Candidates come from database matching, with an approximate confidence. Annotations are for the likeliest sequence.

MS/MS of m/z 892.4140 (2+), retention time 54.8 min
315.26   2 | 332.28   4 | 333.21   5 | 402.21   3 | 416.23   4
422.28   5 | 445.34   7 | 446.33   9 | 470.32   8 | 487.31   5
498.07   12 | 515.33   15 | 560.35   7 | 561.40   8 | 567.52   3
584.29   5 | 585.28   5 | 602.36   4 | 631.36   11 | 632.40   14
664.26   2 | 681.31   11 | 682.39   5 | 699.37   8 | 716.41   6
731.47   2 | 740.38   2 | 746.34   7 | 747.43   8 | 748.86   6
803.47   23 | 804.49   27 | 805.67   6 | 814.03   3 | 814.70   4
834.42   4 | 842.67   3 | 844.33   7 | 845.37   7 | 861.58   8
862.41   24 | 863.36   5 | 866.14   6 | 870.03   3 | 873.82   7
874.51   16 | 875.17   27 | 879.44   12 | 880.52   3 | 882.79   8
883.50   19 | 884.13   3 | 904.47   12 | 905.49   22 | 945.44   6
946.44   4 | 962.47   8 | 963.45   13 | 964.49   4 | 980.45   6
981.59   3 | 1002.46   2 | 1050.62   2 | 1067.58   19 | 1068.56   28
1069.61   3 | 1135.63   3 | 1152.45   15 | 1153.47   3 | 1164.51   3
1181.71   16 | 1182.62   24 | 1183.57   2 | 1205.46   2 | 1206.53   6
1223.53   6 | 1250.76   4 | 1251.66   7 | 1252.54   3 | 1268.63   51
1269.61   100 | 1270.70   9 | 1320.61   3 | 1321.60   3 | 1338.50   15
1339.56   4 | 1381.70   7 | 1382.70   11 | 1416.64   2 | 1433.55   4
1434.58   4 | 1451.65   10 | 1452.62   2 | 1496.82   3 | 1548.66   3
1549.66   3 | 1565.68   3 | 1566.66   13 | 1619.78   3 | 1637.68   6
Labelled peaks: y_3-H2O = 315.26, y_3 = 333.21, b_4 = 402.21, y_4 = 446.33, a_5 = 487.31, b_5 = 515.33, y_5 = 561.40, b_6-H2O = 584.29, b_6-NH3 = 585.28, b_6 = 602.36, y_6 = 632.40, b_7-NH3 = 699.37, b_7 = 716.41, y_7 = 747.43, y_14(2+) = 748.86, y_8 = 804.49, y_8 13C = 805.67, b_8-H2O = 861.58, b_8-NH3 = 862.41, b_8-NH3 13C = 863.36, b_8 = 879.44, b_8 13C = 880.52, parent-H2O(2+) = 883.50, y_9 = 905.49, b_9-H2O = 962.47, b_9-NH3 = 963.45, b_9-NH3 13C = 964.49, b_9 = 980.45, b_9 13C = 981.59, y_10-H2O = 1050.62, y_10 = 1068.56, y_10 13C = 1069.61, b_11 = 1152.45, b_11 13C = 1153.47, y_11-H2O = 1164.51, y_11 = 1182.62, y_11 13C = 1183.57, b_12-NH3 = 1206.53, b_12 = 1223.53, y_12-H2O = 1251.66, y_12 = 1269.61, y_12 13C = 1270.70, b_13-H2O = 1320.61, b_13 = 1338.50, b_13 13C = 1339.56, y_13 = 1382.70, b_14 = 1451.65, b_14 13C = 1452.62, y_14 = 1496.82, b_15-H2O = 1548.66, b_15 = 1566.66, b_16-H2O = 1619.78, b_16 = 1637.68
Ranking:
  VGMNISNYTGDADLN[Deamidated]AK (confidence 0.98)
PTMs: deamidation on N15
Mass error: +2.3 ppm
Matched intensity: 60%
Bond coverage: 14 of 16
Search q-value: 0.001
Residues the ladder does not order: V1-M3

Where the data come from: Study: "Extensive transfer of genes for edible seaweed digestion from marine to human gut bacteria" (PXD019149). Origin (species): Bacteroides thetaiotaomicron. Bacteroides thetaiotaomicron strain 3731 was grown on seaweed-derived carrageenan or galactose as the sole carbon source, in triplicate. Soluble, secreted and membrane proteomes were enriched and analysed by LC-MS/MS to find proteins used in seaweed polysaccharide degradation. enzyme=trypsin. MS/MS on LTQ Orbitrap Classic, fragmentation by CID. Low-resolution MS/MS; allow 0.5 m/z on fragment masses.